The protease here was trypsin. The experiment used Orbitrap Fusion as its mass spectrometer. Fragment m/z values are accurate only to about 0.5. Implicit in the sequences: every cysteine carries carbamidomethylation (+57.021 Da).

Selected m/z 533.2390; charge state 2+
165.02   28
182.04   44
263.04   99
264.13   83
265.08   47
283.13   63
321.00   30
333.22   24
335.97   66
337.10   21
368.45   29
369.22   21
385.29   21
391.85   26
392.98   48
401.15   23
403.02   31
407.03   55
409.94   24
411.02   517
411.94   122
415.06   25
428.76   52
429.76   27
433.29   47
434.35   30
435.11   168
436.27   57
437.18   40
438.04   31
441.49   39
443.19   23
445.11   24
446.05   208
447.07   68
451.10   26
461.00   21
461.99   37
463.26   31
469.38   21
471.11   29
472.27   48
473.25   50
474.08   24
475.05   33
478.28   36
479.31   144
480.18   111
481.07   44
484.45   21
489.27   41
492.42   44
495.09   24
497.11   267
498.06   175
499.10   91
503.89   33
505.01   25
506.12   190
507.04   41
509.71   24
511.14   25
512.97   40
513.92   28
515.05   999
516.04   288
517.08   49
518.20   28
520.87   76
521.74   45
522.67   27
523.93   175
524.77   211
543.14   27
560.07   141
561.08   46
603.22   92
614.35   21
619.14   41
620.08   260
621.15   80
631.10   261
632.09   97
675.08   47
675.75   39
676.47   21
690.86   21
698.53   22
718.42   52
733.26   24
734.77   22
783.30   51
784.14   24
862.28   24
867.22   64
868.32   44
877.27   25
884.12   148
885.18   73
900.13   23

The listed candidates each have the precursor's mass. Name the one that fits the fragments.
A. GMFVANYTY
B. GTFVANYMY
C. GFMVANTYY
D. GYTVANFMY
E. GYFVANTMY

A. The matched b and y ions number 12 for A, 2 for B, 9 for C, 3 for D and 4 for E.

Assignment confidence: 99%
Peak annotations: y5 631.10, b6 620.08, y3 446.05, b5 506.12, parent-H2O++ 523.93, b4 435.11, b8 884.12, y4 560.07, y5 M+1 632.09, b6 M+1 621.15, b8 M+1 885.18, y3 M+1 447.07, b3 335.97, b8-NH3 867.22, b4 M+1 436.27, b7 783.30, y4 M+1 561.08, b8-NH3 M+1 868.32, b5 M+1 507.04, y7 877.27, b7 M+1 784.14